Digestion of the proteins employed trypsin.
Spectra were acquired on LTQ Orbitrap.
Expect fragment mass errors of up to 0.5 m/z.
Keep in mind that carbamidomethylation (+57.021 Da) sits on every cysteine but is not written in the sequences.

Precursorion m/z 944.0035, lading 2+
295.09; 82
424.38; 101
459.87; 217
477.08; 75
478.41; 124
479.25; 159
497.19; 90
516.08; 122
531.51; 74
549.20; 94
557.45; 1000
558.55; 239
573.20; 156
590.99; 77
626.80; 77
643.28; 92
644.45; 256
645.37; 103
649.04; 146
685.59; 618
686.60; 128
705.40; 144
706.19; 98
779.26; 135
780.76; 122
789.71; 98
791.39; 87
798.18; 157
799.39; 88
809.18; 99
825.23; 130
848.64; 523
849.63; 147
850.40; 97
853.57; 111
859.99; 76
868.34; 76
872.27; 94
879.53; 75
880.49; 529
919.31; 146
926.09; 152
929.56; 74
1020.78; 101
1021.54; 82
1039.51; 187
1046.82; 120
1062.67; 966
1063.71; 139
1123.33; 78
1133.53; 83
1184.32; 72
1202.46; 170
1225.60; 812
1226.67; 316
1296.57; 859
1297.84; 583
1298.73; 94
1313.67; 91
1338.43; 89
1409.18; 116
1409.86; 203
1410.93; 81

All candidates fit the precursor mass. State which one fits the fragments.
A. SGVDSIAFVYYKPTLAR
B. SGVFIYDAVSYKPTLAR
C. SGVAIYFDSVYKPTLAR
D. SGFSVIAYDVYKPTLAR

Choice D, SGFSVIAYDVYKPTLAR.

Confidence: 99%
Annotation: 557.45 [y5], 1062.67 [y9], 1296.57 [y11], 1225.60 [y10], 685.59 [y6], 848.64 [y7], 1226.67 [y10 isotope], 644.45 [b7-H2O], 558.55 [y5 isotope], 1409.86 [y12], 1039.51 [b10], 1202.46 [b11], 573.20 [b6-H2O], 849.63 [y7 isotope], 649.04 [y11^2+], 705.40 [y12^2+ or b13-H2O^2+], 1063.71 [y9 isotope], 686.60 [y6 isotope], 478.41 [b5], 645.37 [b7-H2O isotope], 872.27 [y15^2+], 1313.67 [b12-NH3], 1410.93 [y12 isotope], 929.56 [y8-H2O]